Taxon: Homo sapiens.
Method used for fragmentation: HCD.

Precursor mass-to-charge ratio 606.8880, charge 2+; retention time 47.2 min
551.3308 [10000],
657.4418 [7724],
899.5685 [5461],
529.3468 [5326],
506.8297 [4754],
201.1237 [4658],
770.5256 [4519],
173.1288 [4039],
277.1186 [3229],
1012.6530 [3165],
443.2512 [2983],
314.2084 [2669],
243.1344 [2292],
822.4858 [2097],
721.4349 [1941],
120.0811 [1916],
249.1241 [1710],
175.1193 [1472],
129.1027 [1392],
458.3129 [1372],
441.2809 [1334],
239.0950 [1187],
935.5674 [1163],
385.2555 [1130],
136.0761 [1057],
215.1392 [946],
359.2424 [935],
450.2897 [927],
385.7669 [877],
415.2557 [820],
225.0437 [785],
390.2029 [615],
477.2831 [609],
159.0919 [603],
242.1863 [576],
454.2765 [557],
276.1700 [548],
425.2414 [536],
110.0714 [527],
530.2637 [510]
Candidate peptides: {"SLLEIKAVALR": 0.99}
Mods: none
Molecular formula: C55H101N15O15
Calculated mass: 1211.7602 Da
Precursor mass error: +1.1 ppm
Share of listed intensity explained: 65%
Source protein: Fibroblast growth factor 19 (FGF19, O95750)
Organism: Homo sapiens
Stretches of unproven order: S1-L2, A9-L10
Explained peaks: 175.1193: y(1) | 359.2424: y(3) | 458.3129: y(4) | 529.3468: y(5) | 657.4418: y(6) | 770.5256: y(7) | 385.7669: y(7)^2 | 899.5685: y(8) | 450.2897: y(8)^2 | 1012.6530: y(9) | 506.8297: y(9)^2 | 201.1237: b(2) | 314.2084: b(3) | 443.2512: b(4) | 441.2809: y(4)-NH3 | 425.2414: b(4)-H2O | 173.1288: a(2) | 415.2557: a(4) | 215.1392: internal-LE-CO | 242.1863: internal-IK | 243.1344: internal-LE